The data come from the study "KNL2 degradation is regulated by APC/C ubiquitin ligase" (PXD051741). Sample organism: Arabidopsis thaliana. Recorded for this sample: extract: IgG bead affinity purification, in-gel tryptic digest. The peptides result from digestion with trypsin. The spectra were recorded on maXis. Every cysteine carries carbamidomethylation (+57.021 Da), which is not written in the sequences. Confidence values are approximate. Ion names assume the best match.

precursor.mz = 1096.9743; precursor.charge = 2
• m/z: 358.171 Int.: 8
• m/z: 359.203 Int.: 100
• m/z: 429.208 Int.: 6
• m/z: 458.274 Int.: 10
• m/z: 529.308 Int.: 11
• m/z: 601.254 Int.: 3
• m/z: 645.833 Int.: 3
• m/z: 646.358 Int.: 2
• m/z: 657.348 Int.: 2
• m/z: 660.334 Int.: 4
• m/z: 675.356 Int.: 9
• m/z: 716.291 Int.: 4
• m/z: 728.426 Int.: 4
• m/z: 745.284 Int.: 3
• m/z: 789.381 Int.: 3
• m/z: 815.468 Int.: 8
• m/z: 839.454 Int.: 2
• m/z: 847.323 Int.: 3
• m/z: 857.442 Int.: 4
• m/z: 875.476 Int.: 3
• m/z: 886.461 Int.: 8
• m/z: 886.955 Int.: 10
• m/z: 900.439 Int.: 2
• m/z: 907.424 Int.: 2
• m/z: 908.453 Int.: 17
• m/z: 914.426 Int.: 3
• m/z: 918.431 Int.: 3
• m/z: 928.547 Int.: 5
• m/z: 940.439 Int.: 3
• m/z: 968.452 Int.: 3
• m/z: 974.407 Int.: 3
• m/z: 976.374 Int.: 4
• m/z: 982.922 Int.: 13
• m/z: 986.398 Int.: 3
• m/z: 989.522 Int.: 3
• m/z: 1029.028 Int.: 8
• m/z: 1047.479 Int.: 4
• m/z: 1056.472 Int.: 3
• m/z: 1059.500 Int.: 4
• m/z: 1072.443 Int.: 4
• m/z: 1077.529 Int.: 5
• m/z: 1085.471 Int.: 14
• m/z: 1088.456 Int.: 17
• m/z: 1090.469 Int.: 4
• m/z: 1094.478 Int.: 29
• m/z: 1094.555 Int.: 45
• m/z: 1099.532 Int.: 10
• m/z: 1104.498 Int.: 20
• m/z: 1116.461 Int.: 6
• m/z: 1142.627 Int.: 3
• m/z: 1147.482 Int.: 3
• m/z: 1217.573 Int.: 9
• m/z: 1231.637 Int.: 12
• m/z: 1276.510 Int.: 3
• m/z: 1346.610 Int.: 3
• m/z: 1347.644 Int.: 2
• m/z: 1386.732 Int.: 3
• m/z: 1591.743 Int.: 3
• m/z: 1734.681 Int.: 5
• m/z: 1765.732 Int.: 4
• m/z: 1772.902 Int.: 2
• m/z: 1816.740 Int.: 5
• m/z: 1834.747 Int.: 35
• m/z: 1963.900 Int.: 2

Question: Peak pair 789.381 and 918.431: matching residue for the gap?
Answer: Delta = 129.050; match: glutamate (E) (residue mass 129.043).

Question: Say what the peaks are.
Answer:
* 359.20 = y3
* 458.27 = y4
* 529.31 = y5
* 789.38 = y7
* 918.43 = y8
* 1047.48 = y9
* 1104.50 = y10
* 1217.57 = y11
* 1346.61 = y12
* 358.17 = b3
* 429.21 = b4
* 601.25 = b6
* 716.29 = b7
* 847.32 = b8
* 976.37 = b9
* 1834.75 = b17
* 900.44 = y8-18
* 1072.44 = b10-17
* 1816.74 = b17-18
* 1088.46 = precursor-17(2+)

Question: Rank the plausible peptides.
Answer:
1) TQQAGDDMEIGEEEMAVPSR: firm

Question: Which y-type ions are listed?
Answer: y3, y4, y5, y7, y8, y9, y10, y11 and y12.

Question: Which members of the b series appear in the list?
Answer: b3, b4, b6, b7, b8, b9 and b17.

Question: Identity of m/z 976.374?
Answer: mz=976.374; ion=b9; description=the first 9 residues (TQQAGDDME), charge 1+

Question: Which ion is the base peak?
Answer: The identity of the m/z 359.203 peak is y3: the last 3 residues (PSR), charge 1+.